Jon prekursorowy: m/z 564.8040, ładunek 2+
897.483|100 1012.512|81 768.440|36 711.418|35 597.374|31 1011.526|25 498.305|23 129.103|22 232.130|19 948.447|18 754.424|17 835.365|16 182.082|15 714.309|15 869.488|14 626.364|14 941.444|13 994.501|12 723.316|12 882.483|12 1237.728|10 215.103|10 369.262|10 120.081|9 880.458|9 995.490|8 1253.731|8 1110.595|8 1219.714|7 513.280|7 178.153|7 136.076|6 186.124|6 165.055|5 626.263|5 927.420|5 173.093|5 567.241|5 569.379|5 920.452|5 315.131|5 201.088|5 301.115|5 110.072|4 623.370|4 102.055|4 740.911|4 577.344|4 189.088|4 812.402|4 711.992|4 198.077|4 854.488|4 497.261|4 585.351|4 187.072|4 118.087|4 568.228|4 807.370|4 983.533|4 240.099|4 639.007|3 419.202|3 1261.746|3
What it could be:
#1 RLVEVNGENV (confidence 99%)
Molecular formula: C47H81N15O17; Calculated monoisotopic mass: 1127.5935 Da; Mass error: -0.0 ppm; Backbone bonds with an ion: 7 of 9; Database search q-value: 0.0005; Protein: Na(+)/H(+) exchange regulatory cofactor NHE-RF1 (NHERF1, O14745); Organism: Homo sapiens; Measured neutral mass: 1127.593 Da; Order not fixed by the main ion series: R1-V3
Labelled peaks: 118.087 y1 +V, 232.130 y2 +N, 369.262 b3 +RLV, 498.305 b4 +E, 597.374 b5 +V, 711.418 b6 +N, 768.440 b7 +G, 897.483 b8 +E, 1011.526 b9 +N, 215.103 y2-NH3, 880.458 b8-NH3, 994.501 b9-NH3, 497.261 b9-H2O++, 569.379 a5, 869.488 a8, 983.533 a9, 187.072 int GE, 301.115 int NGE, 102.055 imm. E

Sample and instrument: Sample species: Homo sapiens. Conditions of this sample: strain: HCT116; material: colon cancer cells. Measurement was carried out with no protease digestion. Mass spectrometer: Orbitrap Fusion Lumos.